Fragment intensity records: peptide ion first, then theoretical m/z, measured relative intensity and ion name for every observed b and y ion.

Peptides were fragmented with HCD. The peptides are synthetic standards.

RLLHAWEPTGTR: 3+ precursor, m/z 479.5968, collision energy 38
175.12	139 [y1]
260.67	542 [b4++]
266.15	80 [y5++]
270.19	58 [b2]
276.17	11 [y2]
296.19	115 [b5++]
333.19	112 [y3]
383.28	518 [b3]
389.23	41 [b6++]
434.24	223 [y4]
453.75	78 [b7++]
520.34	395 [b4]
531.29	999 [y5]
591.37	400 [b5]
660.33	199 [y6]
777.45	70 [b6]
846.41	147 [y7]
906.49	37 [b7]
917.45	63 [y8]

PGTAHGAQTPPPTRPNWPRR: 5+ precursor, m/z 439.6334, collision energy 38
155.08	258 [b2]
175.12	999 [y1]
232.62	417 [b5++]
256.13	167 [b3]
261.13	327 [b6++]
296.65	61 [b7++]
327.17	142 [b4]
360.67	91 [b8++]
393.89	56 [y9+++]
413.23	85 [y6++]
426.24	471 [y10+++]
458.59	131 [y11+++]
590.33	546 [y9++]
592.28	47 [b7]
638.85	647 [y10++]
687.38	409 [y11++]
720.34	52 [b8]
825.45	58 [y6]

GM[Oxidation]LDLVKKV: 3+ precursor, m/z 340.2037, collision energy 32
118.09	130 [y1]
205.06	214 [b2]
237.18	58 [y4++]
246.18	999 [y2]
293.72	262 [y5++]
318.15	30 [b3]
351.23	265 [y6++]
374.28	967 [y3]
407.77	112 [y7++]
433.18	30 [b4]
451.26	71 [b8++]
473.34	372 [y4]
586.43	189 [y5]
701.46	249 [y6]

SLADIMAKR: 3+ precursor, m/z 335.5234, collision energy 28
175.12	999 [y1]
201.12	271 [b2]
253.15	85 [y4++]
303.21	185 [y2]
309.69	296 [y5++]
367.20	243 [y6++]
374.25	414 [y3]
402.72	444 [y7++]
505.29	910 [y4]
618.38	246 [y5]
733.40	196 [y6]

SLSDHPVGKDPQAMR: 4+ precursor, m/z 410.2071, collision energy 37
175.12	264 [y1]
201.12	111 [b2]
301.66	164 [y5++]
306.16	47 [y2]
377.20	243 [y3]
423.22	18 [y7++]
451.73	54 [y8++]
501.26	51 [y9++]
505.26	198 [y4]
549.79	81 [y10++]
602.31	999 [y5]
717.33	115 [y6]
902.45	209 [y8]
1001.52	64 [y9]
1098.57	19 [y10]

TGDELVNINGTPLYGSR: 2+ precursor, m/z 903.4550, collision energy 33
159.08	43 [b2]
175.12	73 [y1]
262.15	39 [y2]
274.10	331 [b3]
319.17	191 [y3]
403.15	329 [b4]
482.24	101 [y4]
516.23	286 [b5]
595.32	12 [y5]
615.30	129 [b6]
692.37	544 [y6]
729.34	68 [b7]
793.42	85 [y7]
824.42	15 [y15++]
842.43	71 [b8]
850.44	370 [y8]
964.48	999 [y9]
1077.57	341 [y10]
1191.61	909 [y11]
1290.68	400 [y12]
1403.76	65 [y13]

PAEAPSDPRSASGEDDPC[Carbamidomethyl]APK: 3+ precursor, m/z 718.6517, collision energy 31
147.11	55 [y1]
169.10	239 [b2]
238.12	28 [y4++]
244.17	269 [y2]
298.14	268 [b3]
315.20	60 [y3]
369.18	283 [b4]
475.23	21 [y4]
572.29	463 [y5]
668.29	189 [b7]
687.31	55 [y6]
734.32	21 [b15++]
743.83	999 [y14++]
791.83	40 [b16++]
801.35	15 [y15++]
844.86	21 [y16++]
893.39	204 [y17++]
928.91	93 [y18++]
993.43	110 [y19++]
1028.95	82 [y20++]

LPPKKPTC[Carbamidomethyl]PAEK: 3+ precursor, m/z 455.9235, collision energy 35
147.11	139 [y1]
211.14	205 [b2]
401.69	75 [y7++]
444.25	235 [y4]
465.74	198 [y8++]
529.79	132 [y9++]
578.31	999 [y10++]
604.28	97 [y5]
626.84	429 [y11++]
802.38	830 [y7]
930.47	284 [y8]

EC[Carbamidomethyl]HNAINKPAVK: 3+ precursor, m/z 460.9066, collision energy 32
147.11	402 [y1]
207.64	68 [y4++]
246.18	136 [y2]
290.08	84 [b2]
306.61	52 [b5++]
317.22	63 [y3]
328.71	72 [y6++]
414.27	999 [y4]
477.79	77 [y9++]
542.37	108 [y5]
546.32	307 [y10++]
612.22	349 [b5]
617.80	73 [b11++]
626.33	125 [y11++]
656.41	429 [y6]
725.30	86 [b6]

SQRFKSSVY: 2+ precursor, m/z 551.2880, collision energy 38
182.08	999 [y1]
216.10	237 [b2]
281.15	161 [y2]
324.18	57 [b5++]
367.70	281 [b6++]
372.20	423 [b3]
411.22	232 [b7++]
460.75	107 [b8++]
519.27	228 [b4]
647.36	769 [b5]
734.39	226 [b6]
821.43	422 [b7]
920.49	100 [b8]

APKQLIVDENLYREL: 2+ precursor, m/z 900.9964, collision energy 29
132.10	21 [y1]
169.10	262 [b2]
297.19	387 [b3]
417.25	124 [y3]
425.25	483 [b4]
538.33	453 [b5]
651.42	388 [b6]
693.39	67 [y5]
750.49	166 [b7]
770.93	90 [b13++]
807.44	180 [y6]
816.95	630 [y13++]
835.45	123 [b14++]
865.48	450 [y14++]
936.48	473 [y7]
994.56	42 [b9]
1051.51	634 [y8]
1150.57	999 [y9]
1221.68	36 [b11]
1263.66	964 [y10]
1376.74	780 [y11]
1384.75	27 [b12]
1504.80	598 [y12]
1632.90	214 [y13]